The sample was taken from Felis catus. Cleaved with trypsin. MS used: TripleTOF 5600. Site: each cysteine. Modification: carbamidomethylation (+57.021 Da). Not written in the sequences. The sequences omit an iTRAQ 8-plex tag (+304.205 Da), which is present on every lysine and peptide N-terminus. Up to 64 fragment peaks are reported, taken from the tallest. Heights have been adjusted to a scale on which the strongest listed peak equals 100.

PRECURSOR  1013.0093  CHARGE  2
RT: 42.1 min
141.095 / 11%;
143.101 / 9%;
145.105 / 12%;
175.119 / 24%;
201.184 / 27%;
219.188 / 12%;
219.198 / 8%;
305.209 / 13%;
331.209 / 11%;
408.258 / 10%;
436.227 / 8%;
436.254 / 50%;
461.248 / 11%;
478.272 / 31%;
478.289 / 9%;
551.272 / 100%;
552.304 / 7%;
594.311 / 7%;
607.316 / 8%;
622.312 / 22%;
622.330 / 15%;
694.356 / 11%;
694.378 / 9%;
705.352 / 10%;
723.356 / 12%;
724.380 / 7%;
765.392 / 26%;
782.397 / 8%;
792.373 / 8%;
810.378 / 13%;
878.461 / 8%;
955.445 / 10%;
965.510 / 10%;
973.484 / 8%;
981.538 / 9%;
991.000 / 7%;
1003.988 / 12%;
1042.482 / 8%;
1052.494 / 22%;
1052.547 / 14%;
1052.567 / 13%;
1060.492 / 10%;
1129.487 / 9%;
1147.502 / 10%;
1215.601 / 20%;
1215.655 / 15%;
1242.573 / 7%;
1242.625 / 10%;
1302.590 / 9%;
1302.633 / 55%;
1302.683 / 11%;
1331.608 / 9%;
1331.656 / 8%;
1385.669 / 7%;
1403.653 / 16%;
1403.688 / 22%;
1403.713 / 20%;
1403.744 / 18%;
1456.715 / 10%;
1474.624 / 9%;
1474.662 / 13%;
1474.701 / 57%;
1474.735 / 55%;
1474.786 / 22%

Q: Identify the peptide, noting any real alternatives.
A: MDATSYSSIASEFGVR - 0.99

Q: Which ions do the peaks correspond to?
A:
m/z 175.119: y1
m/z 331.209: y3
m/z 408.258: a1
m/z 436.254: b1
m/z 461.248: y4-NH3
m/z 478.272: y4
m/z 551.272: b2
m/z 594.311: a3
m/z 607.316: y5
m/z 622.312: b3
m/z 694.356: y6
m/z 705.352: b4-H2O
m/z 723.356: b4
m/z 765.392: y7
m/z 792.373: b5-H2O
m/z 878.461: y8
m/z 955.445: b6-H2O
m/z 965.510: y9
m/z 1003.988: precursor-H2O²⁺
m/z 1042.482: b7-H2O
m/z 1052.547: y10
m/z 1060.492: b7
m/z 1147.502: b8
m/z 1215.601: y11
m/z 1242.573: b9-H2O
m/z 1302.633: y12
m/z 1331.656: b10
m/z 1385.669: y13-H2O
m/z 1403.688: y13
m/z 1456.715: y14-H2O
m/z 1474.701: y14

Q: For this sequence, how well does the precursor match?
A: Since the calculated m/z is 1012.9987, the error works out to +10.5 ppm.